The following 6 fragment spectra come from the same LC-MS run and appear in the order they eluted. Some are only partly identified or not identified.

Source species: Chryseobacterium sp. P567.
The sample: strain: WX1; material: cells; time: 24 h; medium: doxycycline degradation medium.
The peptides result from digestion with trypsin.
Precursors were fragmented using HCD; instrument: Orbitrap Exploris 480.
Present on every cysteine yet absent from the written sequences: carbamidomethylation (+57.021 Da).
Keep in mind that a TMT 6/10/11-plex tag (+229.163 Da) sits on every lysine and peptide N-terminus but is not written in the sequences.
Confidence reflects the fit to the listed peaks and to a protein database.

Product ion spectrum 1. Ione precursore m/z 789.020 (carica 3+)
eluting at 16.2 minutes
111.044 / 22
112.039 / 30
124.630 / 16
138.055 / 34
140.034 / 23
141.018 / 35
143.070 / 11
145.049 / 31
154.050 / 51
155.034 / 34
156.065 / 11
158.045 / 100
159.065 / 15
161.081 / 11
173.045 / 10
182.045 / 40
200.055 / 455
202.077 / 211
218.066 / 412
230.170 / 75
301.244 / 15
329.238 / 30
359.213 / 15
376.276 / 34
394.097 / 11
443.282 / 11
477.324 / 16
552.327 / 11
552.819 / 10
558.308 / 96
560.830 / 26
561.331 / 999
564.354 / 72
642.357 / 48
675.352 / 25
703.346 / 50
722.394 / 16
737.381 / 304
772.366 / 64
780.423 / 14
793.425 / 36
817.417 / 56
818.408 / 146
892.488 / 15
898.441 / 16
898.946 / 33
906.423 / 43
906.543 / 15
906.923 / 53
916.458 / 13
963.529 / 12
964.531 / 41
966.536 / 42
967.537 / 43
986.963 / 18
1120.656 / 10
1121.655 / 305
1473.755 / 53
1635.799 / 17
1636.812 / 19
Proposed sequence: none found

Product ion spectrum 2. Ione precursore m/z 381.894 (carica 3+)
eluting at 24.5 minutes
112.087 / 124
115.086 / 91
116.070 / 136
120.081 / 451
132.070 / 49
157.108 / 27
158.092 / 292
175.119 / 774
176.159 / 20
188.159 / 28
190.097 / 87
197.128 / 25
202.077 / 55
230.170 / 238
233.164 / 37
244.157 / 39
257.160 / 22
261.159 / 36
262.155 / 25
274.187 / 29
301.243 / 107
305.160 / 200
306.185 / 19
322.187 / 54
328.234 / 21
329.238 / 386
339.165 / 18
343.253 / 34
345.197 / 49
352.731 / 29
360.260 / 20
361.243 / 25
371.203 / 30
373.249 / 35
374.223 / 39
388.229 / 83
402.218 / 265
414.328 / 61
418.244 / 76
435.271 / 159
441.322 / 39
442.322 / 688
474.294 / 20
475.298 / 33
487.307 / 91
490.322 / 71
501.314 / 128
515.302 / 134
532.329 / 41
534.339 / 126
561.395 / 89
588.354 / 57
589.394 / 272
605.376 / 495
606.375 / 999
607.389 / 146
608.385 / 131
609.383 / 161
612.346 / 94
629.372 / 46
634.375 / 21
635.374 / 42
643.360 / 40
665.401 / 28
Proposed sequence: DGIQLNVR
Estimated confidence: near certain, 98%
Mods: only the fixed ones
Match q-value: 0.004
Explained peaks:
175.12	y1
274.19	y2
388.23	y3
501.31	y4
629.37	y5
345.20	b1
402.22	b2
515.30	b3
643.36	b4
157.11	y1-H2O
158.09	y1-NH3
257.16	y2-NH3
371.20	y3-NH3
612.35	y5-NH3
374.22	a2
487.31	a3
112.09	imm. R-NH3
230.17	tag ion

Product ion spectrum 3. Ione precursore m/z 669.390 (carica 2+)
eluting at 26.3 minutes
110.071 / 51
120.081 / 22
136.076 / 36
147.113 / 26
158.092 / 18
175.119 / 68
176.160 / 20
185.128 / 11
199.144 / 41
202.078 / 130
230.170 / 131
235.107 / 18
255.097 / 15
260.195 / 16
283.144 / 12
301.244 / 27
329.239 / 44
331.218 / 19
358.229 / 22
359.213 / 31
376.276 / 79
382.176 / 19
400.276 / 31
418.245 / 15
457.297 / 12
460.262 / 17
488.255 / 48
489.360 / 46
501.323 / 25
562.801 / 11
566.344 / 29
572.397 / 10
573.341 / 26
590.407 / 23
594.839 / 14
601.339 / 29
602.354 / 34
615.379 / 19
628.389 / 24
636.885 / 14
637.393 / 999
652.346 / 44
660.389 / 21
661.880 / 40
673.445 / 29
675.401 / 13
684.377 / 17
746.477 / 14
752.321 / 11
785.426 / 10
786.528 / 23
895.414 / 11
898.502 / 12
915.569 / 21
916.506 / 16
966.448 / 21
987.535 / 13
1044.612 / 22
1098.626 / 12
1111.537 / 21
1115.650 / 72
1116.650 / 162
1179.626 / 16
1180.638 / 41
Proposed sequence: EELM[Oxidation]TLK
Estimated confidence: very likely, 85%
Lower-ranked matches: another sequence or form, long shot, 15%
Mods: oxidation on M4
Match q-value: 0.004
Explained peaks:
376.28	y1
489.36	y2
590.41	y3
359.21	b1
488.26	b2
601.34	b3
572.40	y3-H2O
673.45	y4-CH4SO
786.53	y5-CH4SO
915.57	y6-CH4SO
684.38	b4-CH4SO
785.43	b5-CH4SO
898.50	b6-CH4SO
331.22	a1
460.26	a2
573.34	a3
637.39	precursor-CH4SO 2+
660.39	precursor-H2O 2+
230.17	tag ion

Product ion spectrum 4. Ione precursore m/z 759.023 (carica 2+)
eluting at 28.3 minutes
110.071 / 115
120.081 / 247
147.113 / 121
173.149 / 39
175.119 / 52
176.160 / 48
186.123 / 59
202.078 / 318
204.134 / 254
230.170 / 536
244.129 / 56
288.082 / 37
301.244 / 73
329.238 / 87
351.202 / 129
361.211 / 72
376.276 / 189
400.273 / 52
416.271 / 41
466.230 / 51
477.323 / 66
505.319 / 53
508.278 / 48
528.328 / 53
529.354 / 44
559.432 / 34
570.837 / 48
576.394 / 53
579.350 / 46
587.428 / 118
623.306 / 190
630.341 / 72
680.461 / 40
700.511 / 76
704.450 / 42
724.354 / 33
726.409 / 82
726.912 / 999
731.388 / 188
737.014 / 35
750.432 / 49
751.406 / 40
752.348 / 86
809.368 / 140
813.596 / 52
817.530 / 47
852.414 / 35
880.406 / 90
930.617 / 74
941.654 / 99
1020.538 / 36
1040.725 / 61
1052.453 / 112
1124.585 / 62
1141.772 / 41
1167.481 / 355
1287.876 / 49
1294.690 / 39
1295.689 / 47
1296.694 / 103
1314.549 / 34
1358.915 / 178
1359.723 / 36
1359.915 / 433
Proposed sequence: KLLQVTK
Estimated confidence: very likely, 85%
Lower-ranked matches: another sequence or form, long shot, 15%
Mods: only the fixed ones
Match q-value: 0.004
Explained peaks:
376.28	y1
477.32	y2
576.39	y3
704.45	y4
817.53	y5
930.62	y6
587.43	b1
700.51	b2
813.60	b3
941.65	b4
1040.73	b5
1141.77	b6
559.43	a1
230.17	tag ion

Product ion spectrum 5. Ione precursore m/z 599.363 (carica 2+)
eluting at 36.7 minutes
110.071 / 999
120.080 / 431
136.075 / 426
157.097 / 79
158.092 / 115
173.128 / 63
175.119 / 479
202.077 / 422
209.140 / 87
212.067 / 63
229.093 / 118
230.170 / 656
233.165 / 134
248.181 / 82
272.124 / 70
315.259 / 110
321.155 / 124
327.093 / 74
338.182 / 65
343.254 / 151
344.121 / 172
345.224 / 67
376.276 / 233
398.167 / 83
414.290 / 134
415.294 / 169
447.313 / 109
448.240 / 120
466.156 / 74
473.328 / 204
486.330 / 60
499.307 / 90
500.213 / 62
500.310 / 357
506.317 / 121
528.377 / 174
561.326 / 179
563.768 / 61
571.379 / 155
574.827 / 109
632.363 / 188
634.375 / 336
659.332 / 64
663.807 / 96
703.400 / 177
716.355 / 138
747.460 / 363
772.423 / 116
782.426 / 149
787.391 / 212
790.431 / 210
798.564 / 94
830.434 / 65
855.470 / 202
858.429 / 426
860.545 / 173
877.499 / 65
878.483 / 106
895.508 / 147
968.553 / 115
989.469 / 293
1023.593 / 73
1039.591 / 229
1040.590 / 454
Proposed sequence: LYQLIYR
Estimated confidence: likely, 80%
Lower-ranked matches: another sequence or form, long shot, 20%
Explained peaks:
175.12	y1
338.18	y2
855.47	y6
343.25	b1
506.32	b2
634.38	b3
747.46	b4
860.55	b5
158.09	y1-NH3
321.16	y2-NH3
315.26	a1
136.08	imm. Y
230.17	tag ion

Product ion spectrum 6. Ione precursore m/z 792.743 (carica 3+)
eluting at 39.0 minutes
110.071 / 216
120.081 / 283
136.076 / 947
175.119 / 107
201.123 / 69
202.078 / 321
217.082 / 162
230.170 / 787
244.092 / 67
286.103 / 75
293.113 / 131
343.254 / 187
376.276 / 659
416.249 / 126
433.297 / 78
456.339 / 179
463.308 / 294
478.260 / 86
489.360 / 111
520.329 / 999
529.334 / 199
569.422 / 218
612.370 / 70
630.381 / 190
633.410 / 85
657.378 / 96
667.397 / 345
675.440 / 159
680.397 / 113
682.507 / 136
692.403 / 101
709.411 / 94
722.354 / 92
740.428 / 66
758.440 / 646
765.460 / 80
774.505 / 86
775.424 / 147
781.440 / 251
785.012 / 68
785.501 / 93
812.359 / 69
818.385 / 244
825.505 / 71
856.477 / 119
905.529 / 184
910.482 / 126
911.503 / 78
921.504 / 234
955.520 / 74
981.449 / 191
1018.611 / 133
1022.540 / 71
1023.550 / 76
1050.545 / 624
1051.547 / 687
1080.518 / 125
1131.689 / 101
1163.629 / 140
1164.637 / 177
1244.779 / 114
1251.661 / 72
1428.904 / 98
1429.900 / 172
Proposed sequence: WLTQYEISSEENFGSK
Estimated confidence: near certain, 99%
Mods: only the fixed ones
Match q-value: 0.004
Explained peaks:
376.28	y1
463.31	y2
520.33	y3
667.40	y4
781.44	y5
910.48	y6
416.25	b1
529.33	b2
630.38	b3
758.44	b4
921.50	b5
1050.55	b6
1163.63	b7
612.37	b3-H2O
740.43	b4-H2O
201.12	internal IS
217.08	internal SE
244.09	internal EN
293.11	internal YE
120.08	imm. F
136.08	imm. Y
230.17	tag ion
1051.55	b6 13C
1164.64	b7 13C